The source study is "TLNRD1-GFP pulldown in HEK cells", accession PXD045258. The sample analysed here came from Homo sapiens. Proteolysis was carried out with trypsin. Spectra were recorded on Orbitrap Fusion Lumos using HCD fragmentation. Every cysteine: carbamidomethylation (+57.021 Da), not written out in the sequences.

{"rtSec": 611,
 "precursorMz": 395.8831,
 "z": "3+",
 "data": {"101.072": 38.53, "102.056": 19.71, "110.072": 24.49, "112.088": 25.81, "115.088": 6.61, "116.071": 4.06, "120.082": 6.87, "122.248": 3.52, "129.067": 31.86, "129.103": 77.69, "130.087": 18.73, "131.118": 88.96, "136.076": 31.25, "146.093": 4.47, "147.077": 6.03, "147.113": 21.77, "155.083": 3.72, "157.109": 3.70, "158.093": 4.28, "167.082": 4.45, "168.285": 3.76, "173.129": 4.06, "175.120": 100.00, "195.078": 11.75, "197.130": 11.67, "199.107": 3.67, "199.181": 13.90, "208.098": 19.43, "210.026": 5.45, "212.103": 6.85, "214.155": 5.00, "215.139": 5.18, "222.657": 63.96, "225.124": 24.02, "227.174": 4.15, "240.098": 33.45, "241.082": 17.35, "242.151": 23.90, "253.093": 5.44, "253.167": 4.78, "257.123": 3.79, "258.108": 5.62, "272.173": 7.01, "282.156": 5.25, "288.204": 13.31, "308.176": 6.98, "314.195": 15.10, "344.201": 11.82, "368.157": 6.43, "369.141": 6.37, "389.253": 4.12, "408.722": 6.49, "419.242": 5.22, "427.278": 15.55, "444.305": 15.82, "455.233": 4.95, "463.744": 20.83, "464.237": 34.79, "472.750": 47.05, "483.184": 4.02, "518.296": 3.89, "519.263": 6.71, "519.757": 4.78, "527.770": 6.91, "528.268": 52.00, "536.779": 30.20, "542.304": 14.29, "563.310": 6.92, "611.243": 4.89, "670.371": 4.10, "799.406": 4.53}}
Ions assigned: 101.072 is immonium Q | 102.056 is immonium E | 112.088 is immonium R-NH3 | 157.109 is y1-H2O | 158.093 is y1-NH3 | 175.120 is y1 | 214.155 is a2 | 222.657 is y3++ | 225.124 is b2-NH3 | 240.098 is QE-H2O internal | 242.151 is b2 | 257.123 is QQ internal | 258.108 is QE internal | 314.195 is y2-NH3 | 344.201 is y5++ | 408.722 is y6++ | 427.278 is y3-NH3 | 444.305 is y3 | 463.744 is y7-H2O++ | 464.237 is y7-NH3++ | 472.750 is y7++ | 527.770 is y8-H2O++ | 528.268 is y8-NH3++ | 536.779 is y8++ | 542.304 is y4-NH3 | 670.371 is y5-NH3 | 799.406 is y6-NH3
First choice: LQQEQDLRR (99%)
Modified residues: none; Molecular formula: C48H84N18O17; Precursor error: +1.1 ppm; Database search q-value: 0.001; From protein: PH-interacting protein (PHIP, Q8WWQ0); Location: 650-658; Protein's organism: Homo sapiens